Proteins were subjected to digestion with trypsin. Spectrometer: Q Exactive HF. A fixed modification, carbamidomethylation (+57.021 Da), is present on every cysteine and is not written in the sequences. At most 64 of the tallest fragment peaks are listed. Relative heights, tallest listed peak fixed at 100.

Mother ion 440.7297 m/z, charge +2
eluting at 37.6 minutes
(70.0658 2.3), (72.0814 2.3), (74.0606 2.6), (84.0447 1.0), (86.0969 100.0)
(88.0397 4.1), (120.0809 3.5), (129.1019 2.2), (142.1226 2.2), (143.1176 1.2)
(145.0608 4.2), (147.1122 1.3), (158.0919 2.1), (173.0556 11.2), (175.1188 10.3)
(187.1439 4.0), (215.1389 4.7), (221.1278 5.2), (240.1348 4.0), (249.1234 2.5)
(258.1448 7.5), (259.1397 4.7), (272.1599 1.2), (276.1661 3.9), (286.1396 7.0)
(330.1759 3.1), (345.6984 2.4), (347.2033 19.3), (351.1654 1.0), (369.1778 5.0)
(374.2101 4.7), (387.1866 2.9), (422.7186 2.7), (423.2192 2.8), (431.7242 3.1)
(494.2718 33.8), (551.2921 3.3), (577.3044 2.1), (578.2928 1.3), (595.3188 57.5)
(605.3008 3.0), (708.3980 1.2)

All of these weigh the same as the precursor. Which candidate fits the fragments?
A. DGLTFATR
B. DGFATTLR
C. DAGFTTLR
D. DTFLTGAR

Answer: A

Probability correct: 0.99
Fragment ions:
74.0606 imm. T
86.0969 imm. L/I
88.0397 a1
120.0809 imm. F
145.0608 a2
158.0919 y1-NH3
173.0556 b2
175.1188 y1
187.1439 internal LT-CO
215.1389 internal LT
221.1278 internal TF-CO
249.1234 internal TF
258.1448 a3
259.1397 y2-NH3
272.1599 internal GLT
276.1661 y2
286.1396 b3
330.1759 y3-NH3
345.6984 y6-H2O++
347.2033 y3
369.1778 b4-H2O
374.2101 y7-H2O++
387.1866 b4
431.7242 p-H2O++
494.2718 y4
577.3044 y5-H2O
578.2928 y5-NH3
595.3188 y5
708.3980 y6